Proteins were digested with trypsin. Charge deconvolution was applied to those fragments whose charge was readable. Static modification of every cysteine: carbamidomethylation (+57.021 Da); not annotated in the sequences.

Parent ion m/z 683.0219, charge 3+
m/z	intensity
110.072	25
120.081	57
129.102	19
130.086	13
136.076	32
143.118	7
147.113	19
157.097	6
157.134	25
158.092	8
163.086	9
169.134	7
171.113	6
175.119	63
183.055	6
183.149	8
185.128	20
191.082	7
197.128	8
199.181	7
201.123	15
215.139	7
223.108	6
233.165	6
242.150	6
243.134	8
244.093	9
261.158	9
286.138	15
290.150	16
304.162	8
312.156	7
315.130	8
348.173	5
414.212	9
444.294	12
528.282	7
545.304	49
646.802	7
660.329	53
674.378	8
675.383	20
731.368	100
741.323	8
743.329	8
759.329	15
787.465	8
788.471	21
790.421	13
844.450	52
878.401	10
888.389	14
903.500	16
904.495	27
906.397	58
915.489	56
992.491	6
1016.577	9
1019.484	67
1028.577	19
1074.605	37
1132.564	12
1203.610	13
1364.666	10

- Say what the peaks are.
  y1 (175.119), y2 (304.162), y4 (545.304), y5 (660.329), y6 (731.368), y7 (844.450), y8 (915.489), y9 (1028.577), b3 (414.212), b6 (759.329), b7 (906.397), b8 (1019.484), b9 (1132.564), b10 (1203.610), y1-NH3 (158.092), y4-NH3 (528.282), b6-H2O (741.323), b7-H2O (888.389), a7 (878.401), internal-LA-CO (157.134), internal-LA (185.128), internal-LE-CO (215.139), internal-FL-CO (233.165), internal-QL (242.150), internal-LE (243.134), internal-DQ (244.093), internal-FL (261.158), internal-ADQ (315.130), imm. H (110.072), imm. F (120.081), imm. Y (136.076)

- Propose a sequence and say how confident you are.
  {"YLHTEDFLLAIADQLER": "firm, 99%"}

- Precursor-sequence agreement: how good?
  We calculate m/z 683.0213, so the error is +0.8 ppm.

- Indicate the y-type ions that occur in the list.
  y1, y2, y4, y5, y6, y7, y8 and y9.